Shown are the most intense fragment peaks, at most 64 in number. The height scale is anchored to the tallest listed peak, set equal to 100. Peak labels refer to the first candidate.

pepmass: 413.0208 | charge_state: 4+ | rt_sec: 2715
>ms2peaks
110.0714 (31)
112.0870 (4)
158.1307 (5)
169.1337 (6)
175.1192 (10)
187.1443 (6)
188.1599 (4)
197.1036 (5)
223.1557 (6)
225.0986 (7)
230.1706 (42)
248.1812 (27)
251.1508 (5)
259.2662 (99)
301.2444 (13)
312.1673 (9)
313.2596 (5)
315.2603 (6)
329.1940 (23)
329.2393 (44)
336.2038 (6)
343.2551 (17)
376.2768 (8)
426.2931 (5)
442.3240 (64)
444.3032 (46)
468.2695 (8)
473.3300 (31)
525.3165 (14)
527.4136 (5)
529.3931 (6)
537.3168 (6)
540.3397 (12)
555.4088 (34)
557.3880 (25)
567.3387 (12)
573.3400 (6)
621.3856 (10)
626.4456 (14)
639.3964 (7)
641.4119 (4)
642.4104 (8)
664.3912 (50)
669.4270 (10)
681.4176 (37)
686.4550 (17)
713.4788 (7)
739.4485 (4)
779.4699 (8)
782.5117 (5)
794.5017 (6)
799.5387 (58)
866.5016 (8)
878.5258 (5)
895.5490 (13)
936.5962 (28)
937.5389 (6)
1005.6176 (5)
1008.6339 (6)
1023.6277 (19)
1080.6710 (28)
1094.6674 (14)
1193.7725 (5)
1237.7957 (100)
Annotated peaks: 376.28 y(1) +K[+229.1629] | 473.33 y(2) +P | 686.46 y(4) +GR | 799.54 y(5) +L | 936.60 y(6) +H | 1023.63 y(7) +S | 1094.67 y(8) +A | 329.24 b(1) +[+229.1629]-V | 442.32 b(2) +L | 555.41 b(3) +L | 626.45 b(4) +A | 713.48 b(5) +S | 669.43 y(4)-NH3 | 782.51 y(5)-NH3 | 1005.62 y(7)-H2O | 301.24 a(1) | 527.41 a(3) | 110.07 H immonium | 112.09 R-NH3 immonium | 230.17 cleaved tag
Suggested sequence: [+229.1629]-VLLASHLGRPK[+229.1629]
P(correct): 0.99
Not ruled out: nothing close
PTMs: a TMT 6/10/11-plex tag on the N-terminus and a TMT 6/10/11-plex tag on K11
Formula: C70[13C]8H135N19[15N]2O17
Error: -0.8 ppm
Share of listed intensity explained: 40%
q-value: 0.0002
From protein: Phosphoglycerate kinase (pgk, P40924)
Position in protein: 54-64
Residues the ladder does not order: G8-R9

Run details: The sample analysed here came from Bacillus subtilis PY79. Sample conditions: strain: PY79; material: mature spores; extract: high pH reversed-phase peptide fraction; fraction: 8. Proteins were cut into peptides with trypsin. Instrument of acquisition: Orbitrap Fusion.